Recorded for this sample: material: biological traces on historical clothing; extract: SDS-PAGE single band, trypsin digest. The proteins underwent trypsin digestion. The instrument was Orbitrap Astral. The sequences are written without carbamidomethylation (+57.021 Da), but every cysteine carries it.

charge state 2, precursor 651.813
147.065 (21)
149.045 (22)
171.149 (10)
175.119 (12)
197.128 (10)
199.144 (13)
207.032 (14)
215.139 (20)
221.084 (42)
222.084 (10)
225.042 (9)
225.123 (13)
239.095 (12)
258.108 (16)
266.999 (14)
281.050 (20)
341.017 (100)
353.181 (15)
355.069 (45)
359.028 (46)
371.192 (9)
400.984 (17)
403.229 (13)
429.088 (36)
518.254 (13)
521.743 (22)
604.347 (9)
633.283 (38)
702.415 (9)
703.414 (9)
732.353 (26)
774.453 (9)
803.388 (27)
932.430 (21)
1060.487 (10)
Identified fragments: 633.28 -> y5, 803.39 -> y7, 732.35 -> y6, 521.74 -> y9-H2O^2, 932.43 -> y8, 215.14 -> a2, 353.18 -> b3-H2O, 403.23 -> y3, 518.25 -> y4, 225.12 -> b2-H2O, 175.12 -> y1, 1060.49 -> y9, 371.19 -> b3
Candidates: {"ELQEAVDDLDR": "99%"}
PTMs: none
Matched intensity: 33%
Bonds covered: 8 of 10
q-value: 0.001
Stretches of unproven order: E1-L2, L9-D10